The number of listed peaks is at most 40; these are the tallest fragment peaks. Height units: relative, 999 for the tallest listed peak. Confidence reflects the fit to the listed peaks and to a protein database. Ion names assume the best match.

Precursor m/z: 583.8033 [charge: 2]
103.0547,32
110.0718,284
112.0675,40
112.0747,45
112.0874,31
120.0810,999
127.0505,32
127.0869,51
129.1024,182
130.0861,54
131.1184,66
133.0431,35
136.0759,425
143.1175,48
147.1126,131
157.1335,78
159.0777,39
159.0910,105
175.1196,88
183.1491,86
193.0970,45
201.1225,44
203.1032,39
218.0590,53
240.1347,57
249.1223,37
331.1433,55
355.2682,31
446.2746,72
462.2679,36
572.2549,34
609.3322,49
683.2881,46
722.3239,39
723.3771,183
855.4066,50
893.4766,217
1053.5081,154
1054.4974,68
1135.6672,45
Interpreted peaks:
175.1196 y1 +R
462.2679 y4 +TVS
609.3322 y5 +F
723.3771 y6 +N
893.4766 y8 +GI
1053.5081 y9 +C(cam)
331.1433 b3 +IC(cam)G
201.1225 internal TV
218.0590 internal C(cam)G
249.1223 internal FT
112.0874 imm. R-NH3
120.0810 imm. F
133.0431 imm. C(cam)
Proposed sequence: IC(cam)GINFTVSR
Conf.: 0.99
Runners-up: none found
Modified residues: carbamidomethylation on C2 | Chemical formula: C50H83N15O15S | Calculated monoisotopic mass: 1165.5914 Da | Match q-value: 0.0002 | Protein: 3-phosphoshikimate 1-carboxyvinyltransferase (aroA, S6A8Y1) | Measured neutral mass: 1165.592 Da | Residues the ladder does not order: T7-S9

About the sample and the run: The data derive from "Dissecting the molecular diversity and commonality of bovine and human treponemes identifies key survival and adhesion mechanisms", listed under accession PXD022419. The protease here was trypsin. MS used: Q Exactive.